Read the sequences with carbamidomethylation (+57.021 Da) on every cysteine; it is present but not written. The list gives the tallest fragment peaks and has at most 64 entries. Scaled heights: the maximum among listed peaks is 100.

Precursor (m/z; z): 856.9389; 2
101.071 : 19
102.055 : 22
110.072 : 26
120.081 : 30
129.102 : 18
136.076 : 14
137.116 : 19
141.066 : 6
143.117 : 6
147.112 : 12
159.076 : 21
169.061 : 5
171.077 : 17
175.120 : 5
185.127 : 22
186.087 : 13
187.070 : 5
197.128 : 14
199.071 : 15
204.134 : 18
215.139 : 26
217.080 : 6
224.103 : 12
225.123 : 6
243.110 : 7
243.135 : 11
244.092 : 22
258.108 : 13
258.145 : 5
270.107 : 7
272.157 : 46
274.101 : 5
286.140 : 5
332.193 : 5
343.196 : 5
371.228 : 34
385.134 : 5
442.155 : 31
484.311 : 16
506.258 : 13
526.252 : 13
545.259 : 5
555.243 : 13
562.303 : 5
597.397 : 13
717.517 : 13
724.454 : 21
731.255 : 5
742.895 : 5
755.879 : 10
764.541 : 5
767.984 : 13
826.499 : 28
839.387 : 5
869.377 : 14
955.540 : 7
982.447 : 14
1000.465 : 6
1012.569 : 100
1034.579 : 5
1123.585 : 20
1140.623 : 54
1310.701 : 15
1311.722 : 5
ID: ESADGLQGETQLLVSR(+10)
Match confidence: very strong
Other possibilities: -
Modifications: a heavy SILAC label on R16 | Chemical formula: C64[13C]6H119N17[15N]4O28 | Mass error: +1.0 ppm | Bonds covered: 10 of 15 | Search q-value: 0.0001 | Species: Homo sapiens | Observed mass: 1711.863 Da | Residues the ladder does not order: E1-S2, A3-L6, T10-Q11
Annotation:
* 185.13 = y_1
* 272.16 = y_2
* 371.23 = y_3
* 484.31 = y_4
* 597.40 = y_5
* 826.50 = y_7
* 955.54 = y_8
* 1012.57 = y_9
* 1140.62 = y_10
* 217.08 = b_2
* 1123.59 = y_10-NH3
* 562.30 = y_10-NH3²⁺
* 199.07 = b_2-H2O
* 270.11 = b_3-H2O
* 385.13 = b_4-H2O
* 442.16 = b_5-H2O
* 555.24 = b_6-H2O
* 869.38 = b_9-H2O
* 102.06 = a_1
* 141.07 = int(SA-H2O)
* 159.08 = int(SA)
* 186.09 = int(QG)
* 187.07 = int(AD)
* 244.09 = int(ADG)
* 274.10 = int(SAD)
* 286.14 = int(DGL)
* 343.20 = int(TQL)
* 101.07 = Q immonium

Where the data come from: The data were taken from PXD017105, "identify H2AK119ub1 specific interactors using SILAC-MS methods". Organism of origin: Homo sapiens. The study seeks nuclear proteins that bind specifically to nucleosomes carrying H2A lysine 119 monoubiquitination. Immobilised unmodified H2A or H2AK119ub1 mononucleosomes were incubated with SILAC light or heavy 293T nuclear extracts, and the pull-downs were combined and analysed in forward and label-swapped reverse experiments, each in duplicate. The sample was digested using trypsin. For these measurements the instrument was Q Exactive and fragmentation was done by HCD.